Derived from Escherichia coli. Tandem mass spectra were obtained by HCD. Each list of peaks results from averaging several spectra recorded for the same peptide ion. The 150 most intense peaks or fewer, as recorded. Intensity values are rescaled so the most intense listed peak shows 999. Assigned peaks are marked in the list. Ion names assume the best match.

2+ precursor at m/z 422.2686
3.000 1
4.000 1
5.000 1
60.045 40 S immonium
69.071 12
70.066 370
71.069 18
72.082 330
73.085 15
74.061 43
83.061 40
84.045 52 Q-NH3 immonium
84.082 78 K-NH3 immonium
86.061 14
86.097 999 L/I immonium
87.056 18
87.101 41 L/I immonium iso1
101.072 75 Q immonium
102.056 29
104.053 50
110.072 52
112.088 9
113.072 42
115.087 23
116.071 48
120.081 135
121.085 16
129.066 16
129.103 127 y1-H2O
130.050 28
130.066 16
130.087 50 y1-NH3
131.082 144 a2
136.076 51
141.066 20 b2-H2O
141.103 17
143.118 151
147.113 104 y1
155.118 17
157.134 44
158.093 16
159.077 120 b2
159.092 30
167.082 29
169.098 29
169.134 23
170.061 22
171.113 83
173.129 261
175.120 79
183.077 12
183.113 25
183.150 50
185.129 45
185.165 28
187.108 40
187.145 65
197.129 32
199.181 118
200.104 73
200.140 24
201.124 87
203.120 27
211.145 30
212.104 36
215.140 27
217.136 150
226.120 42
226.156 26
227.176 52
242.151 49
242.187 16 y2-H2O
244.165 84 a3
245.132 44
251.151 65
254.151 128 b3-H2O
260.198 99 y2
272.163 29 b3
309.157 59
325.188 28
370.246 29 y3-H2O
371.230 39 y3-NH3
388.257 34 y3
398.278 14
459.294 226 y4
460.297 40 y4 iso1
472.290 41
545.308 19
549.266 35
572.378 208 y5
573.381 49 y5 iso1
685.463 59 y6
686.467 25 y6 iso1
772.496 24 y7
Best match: ASLLAQLK [very high, 99%]
Mods: none | Elemental formula: C38H70N10O11 | Theoretical neutral mass: 842.5226 Da | Bonds covered: 7 of 7 | Protein: Murein hydrolase activator EnvC (envC, P37690) | Position in protein: 62-69 | Taxon: Escherichia coli